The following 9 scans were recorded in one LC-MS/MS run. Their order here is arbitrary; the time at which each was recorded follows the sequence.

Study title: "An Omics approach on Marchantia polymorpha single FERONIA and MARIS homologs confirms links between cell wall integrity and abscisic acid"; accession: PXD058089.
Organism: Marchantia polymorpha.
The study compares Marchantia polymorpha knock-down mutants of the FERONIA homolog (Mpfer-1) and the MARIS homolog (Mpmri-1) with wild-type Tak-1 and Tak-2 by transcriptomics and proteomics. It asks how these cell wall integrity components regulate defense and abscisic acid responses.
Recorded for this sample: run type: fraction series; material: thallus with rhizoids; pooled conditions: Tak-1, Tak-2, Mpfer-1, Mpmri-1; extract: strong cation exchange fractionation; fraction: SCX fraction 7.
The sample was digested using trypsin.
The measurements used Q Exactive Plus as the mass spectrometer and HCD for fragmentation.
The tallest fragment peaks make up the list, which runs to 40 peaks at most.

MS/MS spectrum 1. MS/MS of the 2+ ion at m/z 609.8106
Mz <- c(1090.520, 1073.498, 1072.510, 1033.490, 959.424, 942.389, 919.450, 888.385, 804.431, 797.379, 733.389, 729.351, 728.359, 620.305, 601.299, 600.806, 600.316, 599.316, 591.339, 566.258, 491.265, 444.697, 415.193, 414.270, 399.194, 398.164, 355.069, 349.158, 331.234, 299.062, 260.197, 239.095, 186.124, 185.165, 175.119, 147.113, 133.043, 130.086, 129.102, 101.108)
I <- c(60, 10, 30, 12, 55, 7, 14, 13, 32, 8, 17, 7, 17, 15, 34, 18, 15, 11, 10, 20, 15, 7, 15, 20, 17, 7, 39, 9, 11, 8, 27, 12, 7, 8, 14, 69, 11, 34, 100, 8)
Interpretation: KGNDALEC[+57.0215]AIK (0.99)
Fragment annotation: {"147.11": "y1", "260.20": "y2", "331.23": "y3", "491.27": "y4", "620.31": "y5", "733.39": "y6", "804.43": "y7", "919.45": "y8", "1033.49": "y9", "1090.52": "y10", "186.12": "b2", "415.19": "b4", "599.32": "b6", "728.36": "b7", "888.39": "b8", "444.70": "b8^2", "959.42": "b9", "1072.51": "b10", "129.10": "y1-H2O", "130.09": "y1-NH3", "1073.50": "y10-NH3", "398.16": "b4-NH3", "942.39": "b9-NH3", "101.11": "a1", "600.81": "precursor-H2O^2", "601.30": "precursor-NH3^2", "133.04": "immonium C(cam)"}
Eluted at 33.1 min

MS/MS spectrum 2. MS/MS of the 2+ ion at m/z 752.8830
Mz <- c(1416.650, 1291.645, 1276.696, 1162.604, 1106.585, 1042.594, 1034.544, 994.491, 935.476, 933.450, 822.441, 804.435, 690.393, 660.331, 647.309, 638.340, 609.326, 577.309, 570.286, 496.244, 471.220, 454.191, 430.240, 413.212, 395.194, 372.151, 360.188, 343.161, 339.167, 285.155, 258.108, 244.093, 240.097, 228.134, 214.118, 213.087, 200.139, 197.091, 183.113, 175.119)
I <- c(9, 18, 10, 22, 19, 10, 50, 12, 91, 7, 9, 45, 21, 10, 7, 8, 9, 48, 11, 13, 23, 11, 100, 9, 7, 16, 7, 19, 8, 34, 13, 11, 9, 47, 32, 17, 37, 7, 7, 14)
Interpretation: VNEQVMNLFPSAR (0.99)
Fragment annotation: {"175.12": "y1", "430.24": "y4", "577.31": "y5", "690.39": "y6", "804.44": "y7", "935.48": "y8", "1034.54": "y9", "1162.60": "y10", "1291.65": "y11", "214.12": "b2", "343.16": "b3", "471.22": "b4", "570.29": "b5", "413.21": "y4-NH3", "197.09": "b2-NH3", "454.19": "b4-NH3", "240.10": "int. EQ-H2O", "244.09": "int. NE", "258.11": "int. EQ", "372.15": "int. NEQ"}
Further peaks fit a co-eluting peptide: NLGIGNLNVITTM[+15.9949]K/2 at m/z 752.42, with b2 228.13, b3 285.16, y3 395.19, y4 496.24, y5 609.33, y7 822.44, y10 1106.59, y12 1276.70
Eluted at 80.1 min

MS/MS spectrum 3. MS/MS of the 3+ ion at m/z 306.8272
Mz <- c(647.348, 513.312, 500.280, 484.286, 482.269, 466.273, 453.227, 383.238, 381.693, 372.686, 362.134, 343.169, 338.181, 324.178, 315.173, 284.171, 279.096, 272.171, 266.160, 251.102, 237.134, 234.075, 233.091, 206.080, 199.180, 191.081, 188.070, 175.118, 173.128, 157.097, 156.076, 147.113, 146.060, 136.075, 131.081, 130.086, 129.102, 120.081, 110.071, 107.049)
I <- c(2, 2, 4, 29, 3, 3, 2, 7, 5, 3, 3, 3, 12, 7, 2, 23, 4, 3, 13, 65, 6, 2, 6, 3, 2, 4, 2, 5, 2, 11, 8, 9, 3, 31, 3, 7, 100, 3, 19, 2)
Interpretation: GVDYTVHK (0.99)
Fragment annotation: {"147.11": "y1", "284.17": "y2", "383.24": "y3", "484.29": "y4", "647.35": "y5", "324.18": "y5^2", "381.69": "y6^2", "157.10": "b2", "130.09": "y1-NH3", "266.16": "y2-H2O", "466.27": "y4-H2O", "315.17": "y5-H2O^2", "372.69": "y6-H2O^2", "129.10": "a2", "237.13": "int. VH", "251.10": "int. DY-CO", "279.10": "int. DY", "338.18": "int. TVH", "110.07": "immonium H", "136.08": "immonium Y"}
Eluted at 19.5 min

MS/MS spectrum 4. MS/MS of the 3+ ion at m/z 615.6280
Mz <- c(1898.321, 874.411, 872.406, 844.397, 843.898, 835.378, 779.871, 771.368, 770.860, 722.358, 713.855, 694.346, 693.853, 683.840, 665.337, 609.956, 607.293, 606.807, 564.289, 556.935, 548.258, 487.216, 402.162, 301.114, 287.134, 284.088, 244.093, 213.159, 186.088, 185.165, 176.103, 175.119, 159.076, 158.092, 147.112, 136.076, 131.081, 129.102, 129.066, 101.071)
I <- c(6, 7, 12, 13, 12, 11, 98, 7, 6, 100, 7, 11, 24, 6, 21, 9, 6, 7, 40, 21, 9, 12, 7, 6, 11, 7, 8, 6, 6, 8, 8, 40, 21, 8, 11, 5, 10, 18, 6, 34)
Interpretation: TGQDGGTTPRPSAAGGGAMR (0.99)
Fragment annotation: {"175.12": "y1", "548.26": "y6", "874.41": "y10", "564.29": "y12^2", "665.34": "y14^2", "693.85": "y15^2", "722.36": "y16^2", "779.87": "y17^2", "843.90": "y18^2", "872.41": "y19^2", "159.08": "b2", "287.13": "b3", "402.16": "b4", "158.09": "y1-NH3", "770.86": "y17-H2O^2", "131.08": "a2", "609.96": "precursor-NH3^3", "129.07": "int. AG", "186.09": "int. GQ", "244.09": "int. QD", "301.11": "int. GQD", "101.07": "immonium Q", "771.37": "y17-H2O^2 M+1", "844.40": "y18^2 M+1"}
Eluted at 26.7 min

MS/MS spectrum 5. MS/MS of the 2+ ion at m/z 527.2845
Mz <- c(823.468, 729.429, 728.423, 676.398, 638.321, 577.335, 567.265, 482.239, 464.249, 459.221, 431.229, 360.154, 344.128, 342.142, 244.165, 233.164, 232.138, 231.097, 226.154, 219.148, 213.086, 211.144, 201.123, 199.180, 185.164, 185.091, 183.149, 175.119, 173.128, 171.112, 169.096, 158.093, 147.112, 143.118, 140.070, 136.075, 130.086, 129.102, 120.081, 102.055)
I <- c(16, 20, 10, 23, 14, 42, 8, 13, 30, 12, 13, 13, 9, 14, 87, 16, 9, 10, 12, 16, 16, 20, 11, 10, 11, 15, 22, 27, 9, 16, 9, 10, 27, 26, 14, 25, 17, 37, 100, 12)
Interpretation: ETFVLGYPK (0.99)
Fragment annotation: {"147.11": "y1", "244.17": "y2", "464.25": "y4", "577.34": "y5", "676.40": "y6", "823.47": "y7", "231.10": "b2", "129.10": "y1-H2O", "130.09": "y1-NH3", "226.15": "y2-H2O", "213.09": "b2-H2O", "360.15": "b3-H2O", "459.22": "b4-H2O", "102.06": "a1", "143.12": "int. LG-CO", "171.11": "int. LG", "431.23": "int. LGYP", "120.08": "immonium F", "136.08": "immonium Y"}
Eluted at 70.8 min

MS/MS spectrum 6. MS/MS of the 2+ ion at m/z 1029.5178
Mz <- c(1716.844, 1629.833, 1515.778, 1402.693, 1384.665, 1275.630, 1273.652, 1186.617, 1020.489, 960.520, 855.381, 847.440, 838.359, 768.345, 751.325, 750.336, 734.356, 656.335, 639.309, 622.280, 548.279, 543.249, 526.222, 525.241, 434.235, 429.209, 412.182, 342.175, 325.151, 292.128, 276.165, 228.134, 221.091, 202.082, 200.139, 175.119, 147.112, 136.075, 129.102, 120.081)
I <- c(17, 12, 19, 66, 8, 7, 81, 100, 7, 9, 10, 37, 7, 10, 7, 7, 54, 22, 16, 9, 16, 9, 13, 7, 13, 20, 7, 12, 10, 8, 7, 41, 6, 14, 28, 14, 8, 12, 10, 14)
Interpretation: NLNSNLESPEIIWNSATR (0.99)
Fragment annotation: {"175.12": "y1", "276.17": "y2", "434.24": "y4", "548.28": "y5", "734.36": "y6", "847.44": "y7", "960.52": "y8", "1186.62": "y10", "1273.65": "y11", "1402.69": "y12", "1515.78": "y13", "1629.83": "y14", "1716.84": "y15", "228.13": "b2", "342.18": "b3", "429.21": "b4", "543.25": "b5", "656.34": "b6", "325.15": "b3-NH3", "412.18": "b4-NH3", "525.24": "b5-H2O", "526.22": "b5-NH3", "639.31": "b6-NH3", "768.35": "b7-NH3", "855.38": "b8-NH3", "200.14": "a2", "202.08": "int. NS"}
Eluted at 84.4 min

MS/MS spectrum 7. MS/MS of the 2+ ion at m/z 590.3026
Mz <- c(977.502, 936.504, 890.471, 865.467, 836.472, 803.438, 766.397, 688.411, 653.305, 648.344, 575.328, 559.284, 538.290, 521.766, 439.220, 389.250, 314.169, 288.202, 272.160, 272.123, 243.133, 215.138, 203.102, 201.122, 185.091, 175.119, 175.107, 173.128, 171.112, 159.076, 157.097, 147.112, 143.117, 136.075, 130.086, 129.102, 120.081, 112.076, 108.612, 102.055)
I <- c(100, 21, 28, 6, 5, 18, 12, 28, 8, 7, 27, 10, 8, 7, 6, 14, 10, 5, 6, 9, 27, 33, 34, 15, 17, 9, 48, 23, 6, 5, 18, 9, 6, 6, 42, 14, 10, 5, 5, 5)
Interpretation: TTSSDLWTLR (0.99)
Fragment annotation: {"175.12": "y1", "288.20": "y2", "389.25": "y3", "575.33": "y4", "688.41": "y5", "803.44": "y6", "890.47": "y7", "977.50": "y8", "203.10": "b2", "185.09": "b2-H2O", "272.12": "b3-H2O", "175.11": "a2", "215.14": "int. TL"}
Eluted at 71.8 min

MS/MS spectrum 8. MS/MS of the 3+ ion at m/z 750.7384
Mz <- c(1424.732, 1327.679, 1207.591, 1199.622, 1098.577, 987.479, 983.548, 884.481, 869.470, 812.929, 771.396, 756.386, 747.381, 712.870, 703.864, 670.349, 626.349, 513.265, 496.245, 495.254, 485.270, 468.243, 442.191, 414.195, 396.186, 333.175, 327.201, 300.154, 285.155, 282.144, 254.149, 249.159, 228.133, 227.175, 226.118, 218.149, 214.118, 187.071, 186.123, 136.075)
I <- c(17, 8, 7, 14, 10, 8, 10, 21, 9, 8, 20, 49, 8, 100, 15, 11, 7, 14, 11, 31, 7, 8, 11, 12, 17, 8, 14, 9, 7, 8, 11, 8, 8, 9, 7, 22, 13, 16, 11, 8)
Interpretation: EGINVLLSPGATDVLTSHLDAK (0.99)
Fragment annotation: {"218.15": "y2", "333.18": "y3", "670.35": "y6", "771.40": "y7", "884.48": "y8", "983.55": "y9", "1098.58": "y10", "1199.62": "y11", "1327.68": "y13", "1424.73": "y14", "712.87": "y14^2", "756.39": "y15^2", "812.93": "y16^2", "869.47": "y17^2", "187.07": "b2", "300.15": "b3", "414.20": "b4", "513.27": "b5", "626.35": "b6", "703.86": "y14-H2O^2", "747.38": "y15-H2O^2", "282.14": "b3-H2O", "396.19": "b4-H2O", "495.25": "b5-H2O", "485.27": "a5", "186.12": "int. NV-CO", "214.12": "int. NV", "226.12": "int. PGA", "227.18": "int. LL", "228.13": "int. IN", "285.16": "int. GIN", "327.20": "int. INV", "442.19": "int. PGATD"}
Eluted at 87.9 min

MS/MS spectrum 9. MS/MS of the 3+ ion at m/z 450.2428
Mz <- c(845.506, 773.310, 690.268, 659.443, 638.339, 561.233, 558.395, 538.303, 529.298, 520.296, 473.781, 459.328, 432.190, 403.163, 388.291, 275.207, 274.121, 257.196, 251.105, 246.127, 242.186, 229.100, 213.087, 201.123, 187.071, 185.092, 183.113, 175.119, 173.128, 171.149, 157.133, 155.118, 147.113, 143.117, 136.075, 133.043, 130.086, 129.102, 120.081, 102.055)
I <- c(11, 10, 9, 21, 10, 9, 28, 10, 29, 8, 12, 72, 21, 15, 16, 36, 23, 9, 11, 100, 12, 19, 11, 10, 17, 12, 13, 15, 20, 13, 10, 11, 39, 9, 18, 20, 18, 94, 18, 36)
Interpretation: C[+57.0215]IETGETVAIKK (0.99)
Fragment annotation: {"147.11": "y1", "275.21": "y2", "388.29": "y3", "459.33": "y4", "558.40": "y5", "659.44": "y6", "845.51": "y8", "473.78": "y9^2", "538.30": "y10^2", "274.12": "b2", "403.16": "b3", "561.23": "b5", "690.27": "b6", "129.10": "y1-H2O", "130.09": "y1-NH3", "257.20": "y2-H2O", "529.30": "y10-H2O^2", "773.31": "b7-H2O", "133.04": "a1", "246.13": "a2", "173.13": "int. TV-CO", "183.11": "int. TV-H2O", "187.07": "int. GE", "201.12": "int. TV", "242.19": "int. IK", "102.06": "immonium E"}
Eluted at 34.7 min